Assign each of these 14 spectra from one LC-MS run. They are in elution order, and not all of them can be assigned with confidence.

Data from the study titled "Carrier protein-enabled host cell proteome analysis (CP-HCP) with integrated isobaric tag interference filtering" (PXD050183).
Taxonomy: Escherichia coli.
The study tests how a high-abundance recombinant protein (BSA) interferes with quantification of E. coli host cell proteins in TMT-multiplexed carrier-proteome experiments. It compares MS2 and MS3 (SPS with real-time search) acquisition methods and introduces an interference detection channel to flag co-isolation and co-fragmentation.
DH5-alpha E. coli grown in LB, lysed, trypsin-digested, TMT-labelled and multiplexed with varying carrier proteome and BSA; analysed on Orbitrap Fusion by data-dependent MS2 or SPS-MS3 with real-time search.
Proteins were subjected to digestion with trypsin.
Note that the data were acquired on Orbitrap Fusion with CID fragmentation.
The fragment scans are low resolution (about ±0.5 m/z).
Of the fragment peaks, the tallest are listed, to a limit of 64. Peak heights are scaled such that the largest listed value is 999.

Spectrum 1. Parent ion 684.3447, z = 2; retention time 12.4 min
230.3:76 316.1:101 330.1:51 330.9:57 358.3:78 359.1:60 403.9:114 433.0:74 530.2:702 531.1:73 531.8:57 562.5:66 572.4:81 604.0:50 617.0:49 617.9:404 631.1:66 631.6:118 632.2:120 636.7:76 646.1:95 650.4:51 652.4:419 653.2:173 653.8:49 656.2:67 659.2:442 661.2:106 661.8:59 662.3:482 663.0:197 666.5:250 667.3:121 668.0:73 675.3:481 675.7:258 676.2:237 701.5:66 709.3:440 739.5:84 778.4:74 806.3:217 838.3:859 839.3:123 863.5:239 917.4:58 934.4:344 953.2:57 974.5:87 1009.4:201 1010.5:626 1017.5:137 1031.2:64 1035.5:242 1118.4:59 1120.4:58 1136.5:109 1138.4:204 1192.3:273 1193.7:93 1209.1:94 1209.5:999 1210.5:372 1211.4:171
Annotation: 709.3: y7 | 838.3: y8 +E | 1010.5: y10 +GN[Deamidated] | 358.3: b1 +[TMT6plex]-Q | 530.2: b3 +GN[Deamidated] | 659.2: b4 +E | 806.3: b5 +F | 863.5: b6 +G | 934.4: b7 +A | 1035.5: b8 +T | 1136.5: b9 +T | 1193.7: b10 +G | 316.1: y3-17 | 917.4: b7-17 | 1017.5: b8-18 | 1118.4: b9-18 | 330.1: a1 | 631.1: a4 | 778.4: a5 | 675.3: prec-18^2 | 531.1: b3+i | 839.3: y8+i
Proposed peptide: [TMT6plex]-QGN[Deamidated]EFGATTGR
Match confidence: 90%
Next best: [TMT6plex]-Q[Deamidated]GNEFGATTGR, 5%
Modified residues: a TMT 6/10/11-plex tag on the N-terminus and deamidation on N3
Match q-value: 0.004
From protein: Adenylosuccinate synthetase (purA, P0A7D6)
Organism: Escherichia coli

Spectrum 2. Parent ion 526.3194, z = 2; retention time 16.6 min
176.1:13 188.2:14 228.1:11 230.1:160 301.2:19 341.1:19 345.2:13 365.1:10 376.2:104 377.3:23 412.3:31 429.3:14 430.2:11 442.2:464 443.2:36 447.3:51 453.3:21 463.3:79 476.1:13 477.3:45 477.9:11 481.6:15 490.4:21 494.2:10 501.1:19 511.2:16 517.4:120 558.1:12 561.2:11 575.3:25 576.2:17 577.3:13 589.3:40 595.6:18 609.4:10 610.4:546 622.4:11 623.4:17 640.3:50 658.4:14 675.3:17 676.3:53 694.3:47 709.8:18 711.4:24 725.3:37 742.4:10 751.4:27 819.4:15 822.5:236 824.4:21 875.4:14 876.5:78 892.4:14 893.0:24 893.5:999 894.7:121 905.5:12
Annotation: 376.2: y1 +K[TMT6plex] | 477.3: y2 +T | 640.3: y3 +Y | 711.4: y4 +A | 824.4: y5 +L | 412.3: b4 | 575.3: b5 +Y | 676.3: b6 +T | 694.3: y4-17 | 517.4: prec-18^2 | 377.3: y1+i
Proposed peptide: INLAYTK[TMT6plex]
Match confidence: 75%
Next best: something unlisted, 25%

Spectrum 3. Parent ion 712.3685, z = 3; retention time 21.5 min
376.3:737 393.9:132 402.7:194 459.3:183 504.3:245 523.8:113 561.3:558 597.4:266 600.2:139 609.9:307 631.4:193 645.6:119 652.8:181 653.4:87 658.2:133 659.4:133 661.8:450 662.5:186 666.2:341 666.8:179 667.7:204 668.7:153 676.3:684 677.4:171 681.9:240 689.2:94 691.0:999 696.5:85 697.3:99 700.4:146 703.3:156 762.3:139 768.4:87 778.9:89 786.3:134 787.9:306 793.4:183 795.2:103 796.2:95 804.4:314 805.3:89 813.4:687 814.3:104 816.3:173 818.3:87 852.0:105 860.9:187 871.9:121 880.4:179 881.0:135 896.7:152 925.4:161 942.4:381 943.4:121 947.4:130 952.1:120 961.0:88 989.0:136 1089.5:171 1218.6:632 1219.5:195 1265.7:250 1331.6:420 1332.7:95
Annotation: 376.3: y1 +K[TMT6plex] | 504.3: y2 +Q | 561.3: y3 +G | 676.3: y4 +D | 804.4: y5 +Q | 402.7: y5^2 | 459.3: y6^2 +I | 523.8: y7^2 +E | 597.4: y8^2 +F | 661.8: y9^2 +E | 768.4: y11^2 +NV | 860.9: y13^2 +GQ | 961.0: y15^2 +AE | 600.2: b6 | 813.4: b8 +NV | 942.4: b9 +E | 1089.5: b10 +F | 1218.6: b11 +E | 609.9: b11^2 | 1331.6: b12 +I | 666.2: b12^2 | 787.9: b14^2 +QD | 816.3: b15^2 +G | 880.4: b16^2 +Q | 697.3: b7-17 | 778.9: b14-18^2 | 925.4: y14^2 or b9-17 | 677.4: y4+i | 805.3: y5+i | 814.3: b8+i | 943.4: b9+i | 1219.5: b11+i | 1332.7: b12+i
Proposed peptide: TLAEGQNVEFEIQDGQK[TMT6plex]
Match confidence: 99%
Modified residues: a TMT 6/10/11-plex tag on K17
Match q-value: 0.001
From protein: Cold shock-like protein CspC (cspC, P0A9Y8)
Organism: Escherichia coli

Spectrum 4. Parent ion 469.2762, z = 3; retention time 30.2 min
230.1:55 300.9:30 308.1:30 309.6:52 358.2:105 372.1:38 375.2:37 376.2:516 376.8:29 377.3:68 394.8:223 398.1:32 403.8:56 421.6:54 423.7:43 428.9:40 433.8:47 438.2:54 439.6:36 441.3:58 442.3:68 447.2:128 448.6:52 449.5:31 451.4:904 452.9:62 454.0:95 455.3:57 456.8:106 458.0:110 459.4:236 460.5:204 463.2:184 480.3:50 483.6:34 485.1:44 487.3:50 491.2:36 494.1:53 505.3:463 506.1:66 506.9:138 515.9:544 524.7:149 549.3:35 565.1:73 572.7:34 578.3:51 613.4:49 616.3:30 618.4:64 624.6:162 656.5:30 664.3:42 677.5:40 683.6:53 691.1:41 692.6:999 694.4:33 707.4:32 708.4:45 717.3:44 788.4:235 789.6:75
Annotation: 376.2: y1 +K[TMT6plex] | 505.3: y2 +E | 459.4: y6^2 | 451.4: b6^2 | 515.9: b7^2 +E | 358.2: y1-18 | 506.9: b7-18^2 | 394.8: y5^2 or b5^2 | 788.4: b5 or y5 | 463.2: prec-18^3
Proposed peptide: [TMT6plex]-C[Carbamidomethyl]VEAVLEK[TMT6plex]
Match confidence: 99%
Modified residues: a TMT 6/10/11-plex tag on the N-terminus, carbamidomethylation on C1 and a TMT 6/10/11-plex tag on K8
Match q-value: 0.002
From protein: UDP-N-acetylmuramate--L-alanyl-gamma-D-glutamyl-meso-2,6-diaminoheptandioate ligase (mpl, P37773)
Organism: Escherichia coli
Cleavage: one end was not made by the enzyme

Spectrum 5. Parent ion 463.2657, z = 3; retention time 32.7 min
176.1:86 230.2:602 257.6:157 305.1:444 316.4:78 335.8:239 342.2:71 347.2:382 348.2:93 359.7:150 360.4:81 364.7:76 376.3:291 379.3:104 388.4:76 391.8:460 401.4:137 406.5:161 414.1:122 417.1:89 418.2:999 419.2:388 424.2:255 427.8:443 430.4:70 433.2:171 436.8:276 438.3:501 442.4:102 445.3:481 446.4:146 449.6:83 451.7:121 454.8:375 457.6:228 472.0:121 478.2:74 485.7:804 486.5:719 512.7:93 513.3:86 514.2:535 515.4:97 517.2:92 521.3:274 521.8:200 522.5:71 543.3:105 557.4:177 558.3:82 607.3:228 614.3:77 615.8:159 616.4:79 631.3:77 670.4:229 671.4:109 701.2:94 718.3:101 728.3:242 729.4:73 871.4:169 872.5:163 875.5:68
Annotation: 347.2: y3 +GDR | 418.2: y4 +A | 517.2: y5 +V | 631.3: y6 +N | 316.4: y6^2 | 718.3: y7 +S | 359.7: y7^2 | 557.4: b3 +[TMT6plex]-VDL | 670.4: b4 +I | 379.3: b5^2 +S | 871.4: b6 +N | 485.7: b7^2 +V | 607.3: b10^2 +AGD | 614.3: y6-17 | 521.3: b8^2 or y10-18^2 | 457.6: prec-18^3 | 419.2: y4+i | 558.3: b3+i | 671.4: b4+i
Proposed peptide: [TMT6plex]-VDLISNVAGDR
Match confidence: 99%
Modified residues: a TMT 6/10/11-plex tag on the N-terminus
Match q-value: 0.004
From protein: Peptidase B (pepB, P37095)
Organism: Escherichia coli
Cleavage: one end was not made by the enzyme

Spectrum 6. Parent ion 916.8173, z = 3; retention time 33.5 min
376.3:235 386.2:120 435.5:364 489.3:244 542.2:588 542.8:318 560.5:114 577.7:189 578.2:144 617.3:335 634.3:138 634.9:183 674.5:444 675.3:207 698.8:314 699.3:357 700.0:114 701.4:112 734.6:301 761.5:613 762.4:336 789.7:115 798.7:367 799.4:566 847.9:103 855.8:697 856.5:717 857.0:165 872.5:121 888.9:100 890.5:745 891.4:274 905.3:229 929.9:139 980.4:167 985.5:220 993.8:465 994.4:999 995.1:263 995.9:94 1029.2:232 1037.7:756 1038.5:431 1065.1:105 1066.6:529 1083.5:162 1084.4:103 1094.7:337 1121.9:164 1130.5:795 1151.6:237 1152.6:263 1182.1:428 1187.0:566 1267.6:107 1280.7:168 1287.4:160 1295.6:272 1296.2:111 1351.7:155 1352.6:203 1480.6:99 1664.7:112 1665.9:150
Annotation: 376.3: y1 +K[TMT6plex] | 489.3: y2 +L | 560.5: y3 +A | 617.3: y4 +G | 674.5: y5 +G | 761.5: y6 +S | 890.5: y7 +E | 1151.6: y9 +NF | 1280.7: y10 +E | 1351.7: y11 +A | 1480.6: y12 +E | 1664.7: y14 +AI | 386.2: b1 +[TMT6plex]-R | 435.5: b6^2 | 1083.5: b8 +VD | 542.2: b8^2 | 1267.6: b10 +AI | 634.3: b10^2 | 699.3: b11^2 +E | 734.6: b12^2 +A | 799.4: b13^2 +E | 855.8: b14^2 +N | 929.9: b15^2 +F | 994.4: b16^2 +E | 1094.7: b19^2 +SGG | 1130.5: b20^2 +A | 1187.0: b21^2 +L | 872.5: y7-18 | 985.5: b16-17^2 or b16-18^2 | 1037.7: y8 or b17^2 | 675.3: y5+i | 762.4: y6+i | 891.4: y7+i
Proposed peptide: [TMT6plex]-RPPSSDVDAIEAENFESGGALK[TMT6plex] picked at isotope +1
Match confidence: 20%
Next best: [TMT6plex]-RPPSSDVDAIEAEN[Deamidated]FESGGALK[TMT6plex], 20%; something unlisted, 60%

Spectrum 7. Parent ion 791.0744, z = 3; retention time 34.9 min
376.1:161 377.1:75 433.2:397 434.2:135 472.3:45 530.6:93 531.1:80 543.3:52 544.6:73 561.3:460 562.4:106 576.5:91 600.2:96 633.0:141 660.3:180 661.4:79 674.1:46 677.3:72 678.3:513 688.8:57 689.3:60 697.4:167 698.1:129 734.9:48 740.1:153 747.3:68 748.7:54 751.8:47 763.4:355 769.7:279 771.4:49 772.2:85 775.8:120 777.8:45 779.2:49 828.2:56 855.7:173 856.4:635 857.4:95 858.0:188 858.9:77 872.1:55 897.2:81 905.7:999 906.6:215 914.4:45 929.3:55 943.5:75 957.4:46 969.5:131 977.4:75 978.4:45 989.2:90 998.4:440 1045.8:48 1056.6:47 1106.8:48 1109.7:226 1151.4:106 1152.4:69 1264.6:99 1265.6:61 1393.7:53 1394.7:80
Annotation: 376.1: y1 +K[TMT6plex] | 433.2: y2 +G | 561.3: y3 +Q | 660.3: y4 +V | 977.4: y7 +GEM | 772.2: y11^2 | 600.2: b4 | 828.2: b6 +NN | 1151.4: b8 +C[Carbamidomethyl]Y | 576.5: b8^2 | 1264.6: b9 +L | 633.0: b9^2 | 1393.7: b10 +E | 697.4: b10^2 | 855.7: b13^2 +GEM | 905.7: b14^2 +V | 969.5: b15^2 +Q | 998.4: b16^2 +G | 543.3: y3-18 | 434.2: y2+i | 562.4: y3+i | 661.4: y4+i | 978.4: y7+i | 1152.4: b8+i | 1265.6: b9+i
Proposed peptide: [TMT6plex]-EAGINNC[Carbamidomethyl]YLEGEMVQGK[TMT6plex] picked at isotope +1
Match confidence: 85%
Next best: something unlisted, 15%
Modified residues: a TMT 6/10/11-plex tag on the N-terminus, carbamidomethylation on C7 and a TMT 6/10/11-plex tag on K17
From protein: ATP-dependent RNA helicase SrmB (srmB, P21507)
Organism: Escherichia coli

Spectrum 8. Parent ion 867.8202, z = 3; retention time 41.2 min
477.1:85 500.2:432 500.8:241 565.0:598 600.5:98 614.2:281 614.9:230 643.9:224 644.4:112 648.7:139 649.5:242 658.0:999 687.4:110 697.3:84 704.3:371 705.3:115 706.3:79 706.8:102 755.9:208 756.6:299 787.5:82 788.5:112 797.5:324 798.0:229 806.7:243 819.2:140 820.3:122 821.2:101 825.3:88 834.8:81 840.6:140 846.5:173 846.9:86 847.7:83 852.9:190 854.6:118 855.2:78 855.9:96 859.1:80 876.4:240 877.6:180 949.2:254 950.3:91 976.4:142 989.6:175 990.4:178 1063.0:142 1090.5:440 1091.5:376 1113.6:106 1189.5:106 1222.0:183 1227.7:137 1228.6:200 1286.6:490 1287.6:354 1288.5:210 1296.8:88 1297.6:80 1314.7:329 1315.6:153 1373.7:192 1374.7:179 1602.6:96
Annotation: 477.1: y4 | 704.3: y6 +NL | 819.2: y7 +D | 876.4: y8 +G | 989.6: y9 +L | 1090.5: y10 +T | 1189.5: y11 +V | 1286.6: y12 +P | 643.9: y12^2 | 1373.7: y13 +S | 687.4: y13^2 | 859.1: y16^2 +DEV | 787.5: b3 +[TMT6plex]-K[TMT6plex]VT | 500.2: b5^2 +PD | 565.0: b6^2 +E | 1227.7: b7 +V | 1314.7: b8 +S | 658.0: b8^2 | 755.9: b10^2 +PV | 806.7: b11^2 +T | 1113.6: b17^2 | 797.5: b11-18^2 | 705.3: y6+i | 1091.5: y10+i | 1287.6: y12+i | 1315.6: b8+i | 1374.7: y13+i
Proposed peptide: [TMT6plex]-K[TMT6plex]VTPDEVSPVTLGDNLTSNR picked at isotope +1
Match confidence: 90%
Modified residues: a TMT 6/10/11-plex tag on the N-terminus and a TMT 6/10/11-plex tag on K1
From protein: 4-deoxy-L-threo-5-hexosulose-uronate ketol-isomerase (kduI, Q8X6I8)
Organism: Escherichia coli

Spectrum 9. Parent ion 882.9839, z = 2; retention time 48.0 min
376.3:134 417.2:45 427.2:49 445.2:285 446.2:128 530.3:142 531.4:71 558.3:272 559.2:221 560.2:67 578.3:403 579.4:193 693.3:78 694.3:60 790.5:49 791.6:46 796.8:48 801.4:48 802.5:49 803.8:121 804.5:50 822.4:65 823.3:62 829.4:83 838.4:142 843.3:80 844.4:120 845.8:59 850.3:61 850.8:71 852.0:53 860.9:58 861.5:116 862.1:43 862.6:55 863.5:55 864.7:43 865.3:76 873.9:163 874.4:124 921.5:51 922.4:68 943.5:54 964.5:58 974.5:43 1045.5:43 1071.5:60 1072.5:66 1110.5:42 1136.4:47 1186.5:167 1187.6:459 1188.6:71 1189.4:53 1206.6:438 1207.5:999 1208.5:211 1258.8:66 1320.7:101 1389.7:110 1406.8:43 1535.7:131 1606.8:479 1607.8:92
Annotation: 376.3: y1 +K[TMT6plex] | 578.3: y3 +AM | 693.3: y4 +D | 822.4: y5 +E | 921.5: y6 +V | 1206.6: y9 +PGM | 446.2: b2 +[TMT6plex]-SQ[Deamidated] | 844.4: b6 | 943.5: b7 +V | 1072.5: b8 +E | 1187.6: b9 +D | 1389.7: b11 +AM | 873.9: prec-18^2 | 579.4: y3+i
Proposed peptide: [TMT6plex]-SQ[Deamidated]LPGMVEDAMK[TMT6plex]
Match confidence: 60%
Next best: [TMT6plex]-SQLPGMVEDAMK[TMT6plex] picked at isotope +1, 30%
From protein: S-(hydroxymethyl)glutathione dehydrogenase (frmA, Q8X5J4)
Organism: Escherichia coli

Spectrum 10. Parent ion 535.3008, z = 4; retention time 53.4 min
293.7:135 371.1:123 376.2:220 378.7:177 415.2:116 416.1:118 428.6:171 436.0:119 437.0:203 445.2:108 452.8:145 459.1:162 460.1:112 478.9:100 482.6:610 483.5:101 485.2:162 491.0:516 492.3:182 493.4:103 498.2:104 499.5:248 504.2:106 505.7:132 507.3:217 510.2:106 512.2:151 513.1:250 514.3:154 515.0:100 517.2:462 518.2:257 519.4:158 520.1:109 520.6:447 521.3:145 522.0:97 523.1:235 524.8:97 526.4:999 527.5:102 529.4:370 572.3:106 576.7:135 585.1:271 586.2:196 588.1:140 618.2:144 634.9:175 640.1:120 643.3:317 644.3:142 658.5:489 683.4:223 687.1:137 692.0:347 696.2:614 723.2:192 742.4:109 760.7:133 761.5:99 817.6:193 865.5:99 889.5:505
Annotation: 376.2: y1 +K[TMT6plex] | 504.2: y2 +Q | 618.2: y3 +N | 692.0: y10^2 | 572.3: b4 | 643.3: b5 +A | 634.9: y9^2 or b11^2 | 644.3: b5+i
Proposed peptide: [TMT6plex]-GDVAALNVDALTENQK[TMT6plex], carrying a sodium ion in place of a proton (+21.982 Da) at an undetermined site
Match confidence: 40%
Next best: something unlisted, 60%

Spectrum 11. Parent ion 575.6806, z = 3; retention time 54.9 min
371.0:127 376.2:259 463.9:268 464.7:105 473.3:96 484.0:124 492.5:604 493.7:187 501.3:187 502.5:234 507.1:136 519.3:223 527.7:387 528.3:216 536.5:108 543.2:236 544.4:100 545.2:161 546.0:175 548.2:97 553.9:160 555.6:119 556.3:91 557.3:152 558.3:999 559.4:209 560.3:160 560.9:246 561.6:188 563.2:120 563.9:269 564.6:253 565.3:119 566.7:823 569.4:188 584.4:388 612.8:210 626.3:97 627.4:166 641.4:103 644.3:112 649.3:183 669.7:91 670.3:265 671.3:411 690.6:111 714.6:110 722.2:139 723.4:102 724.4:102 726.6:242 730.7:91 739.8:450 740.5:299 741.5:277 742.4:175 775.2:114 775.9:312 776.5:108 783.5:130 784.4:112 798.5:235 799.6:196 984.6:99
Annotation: 501.3: y5 | 558.3: y6 +G | 671.3: y7 +L | 798.5: b5 | 527.7: b7^2 +QQ | 584.4: b8^2 +L | 612.8: b9^2 +G | 641.4: b10^2 +G | 726.6: b12^2 +GI | 775.9: b13^2 +V | 559.4: y6+i
Proposed peptide: [TMT6plex]-VLEVQQQLGGGIVR
Match confidence: 90%
Modified residues: a TMT 6/10/11-plex tag on the N-terminus
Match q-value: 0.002
From protein: ATP synthase subunit beta (atpD, P0ABB6)
Organism: Escherichia coli
Cleavage: one end was not made by the enzyme

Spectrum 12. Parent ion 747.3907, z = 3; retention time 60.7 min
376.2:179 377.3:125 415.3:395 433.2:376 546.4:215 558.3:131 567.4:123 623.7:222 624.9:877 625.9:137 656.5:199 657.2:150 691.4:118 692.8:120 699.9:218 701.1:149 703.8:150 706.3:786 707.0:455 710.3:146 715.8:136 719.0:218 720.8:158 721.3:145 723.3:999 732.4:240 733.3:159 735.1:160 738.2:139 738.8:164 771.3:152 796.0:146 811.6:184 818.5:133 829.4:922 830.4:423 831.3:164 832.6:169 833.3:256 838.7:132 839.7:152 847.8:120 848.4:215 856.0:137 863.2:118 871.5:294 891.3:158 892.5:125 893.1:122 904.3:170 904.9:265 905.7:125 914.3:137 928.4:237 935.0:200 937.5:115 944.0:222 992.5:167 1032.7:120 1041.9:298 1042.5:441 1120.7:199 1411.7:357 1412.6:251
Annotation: 376.2: y1 +K[TMT6plex] | 433.2: y2 +G | 546.4: y3 +L | 732.4: y5 +GE | 829.4: y6 +P | 992.5: y7 +Y | 691.4: y10^2 +FQ[Deamidated]L | 624.9: b9^2 | 1411.7: b10 +Y | 706.3: b10^2 | 848.4: b13^2 +PGE | 904.9: b14^2 +L | 415.3: y6^2 or y2-18 | 830.4: y6+i | 1412.6: b10+i
Proposed peptide: [TMT6plex]-EAEGQDFQ[Deamidated]LYPGELGK[TMT6plex]
Match confidence: 80%
Next best: [TMT6plex]-EAEGQ[Deamidated]DFQLYPGELGK[TMT6plex], 10%
From protein: Probable Fe(2+)-trafficking protein (yggX, P0A8P4)
Organism: Escherichia coli

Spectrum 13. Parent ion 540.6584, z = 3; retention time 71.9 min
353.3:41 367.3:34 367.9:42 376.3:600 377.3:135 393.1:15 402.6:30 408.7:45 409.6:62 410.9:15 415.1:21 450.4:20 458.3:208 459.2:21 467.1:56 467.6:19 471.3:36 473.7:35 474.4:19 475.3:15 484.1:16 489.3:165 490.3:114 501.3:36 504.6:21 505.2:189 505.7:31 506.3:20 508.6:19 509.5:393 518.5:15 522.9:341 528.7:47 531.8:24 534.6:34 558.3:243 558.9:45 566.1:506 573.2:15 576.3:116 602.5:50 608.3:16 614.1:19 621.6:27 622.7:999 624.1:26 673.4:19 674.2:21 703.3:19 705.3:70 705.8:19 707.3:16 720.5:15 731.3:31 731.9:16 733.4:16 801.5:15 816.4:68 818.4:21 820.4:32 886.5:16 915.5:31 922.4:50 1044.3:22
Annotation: 376.3: y1 +K[TMT6plex] | 489.3: y2 +L | 602.5: y3 +L | 458.3: y6^2 +IQA | 558.3: y8^2 +EA | 505.2: b3 +[TMT6plex]-M[Oxidation]GA | 705.3: b5 +EA | 353.3: b5^2 | 818.4: b6 +I | 509.5: b8^2 +QA | 566.1: b9^2 +L | 622.7: b10^2 +L | 471.3: y2-18
Proposed peptide: [TMT6plex]-M[Oxidation]GAEAIQALLK[TMT6plex] picked at isotope +1
Match confidence: 85%
Next best: something unlisted, 15%
Modified residues: a TMT 6/10/11-plex tag on the N-terminus, oxidation on M1 and a TMT 6/10/11-plex tag on K11
From protein: DNA-directed RNA polymerase subunit beta' (rpoC, P0A8T8)
Organism: Escherichia coli

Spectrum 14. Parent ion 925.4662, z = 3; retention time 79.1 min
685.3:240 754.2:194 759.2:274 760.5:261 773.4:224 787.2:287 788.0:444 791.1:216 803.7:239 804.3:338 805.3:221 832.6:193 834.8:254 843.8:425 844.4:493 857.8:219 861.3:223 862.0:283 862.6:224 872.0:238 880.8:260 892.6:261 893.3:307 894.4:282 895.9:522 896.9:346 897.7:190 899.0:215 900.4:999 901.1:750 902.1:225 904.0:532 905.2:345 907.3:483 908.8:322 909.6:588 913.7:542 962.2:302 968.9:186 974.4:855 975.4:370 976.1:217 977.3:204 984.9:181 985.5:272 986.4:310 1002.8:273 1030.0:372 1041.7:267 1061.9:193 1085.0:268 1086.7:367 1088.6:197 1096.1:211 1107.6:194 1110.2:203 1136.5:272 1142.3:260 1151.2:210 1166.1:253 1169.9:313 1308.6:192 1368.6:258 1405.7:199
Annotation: 1088.6: y9 | 1405.7: y12 +FGI | 803.7: y14^2 +TV | 913.7: b6 | 1041.7: b7 +Q | 1169.9: b8 +Q | 759.2: b11^2 +TVF | 844.4: b13^2 +GI
Proposed peptide: [TMT6plex]-IHNGDM[Oxidation]QQTVFGILGIN[Deamidated]EEEQR
Match confidence: 30%
Next best: something unlisted, 70%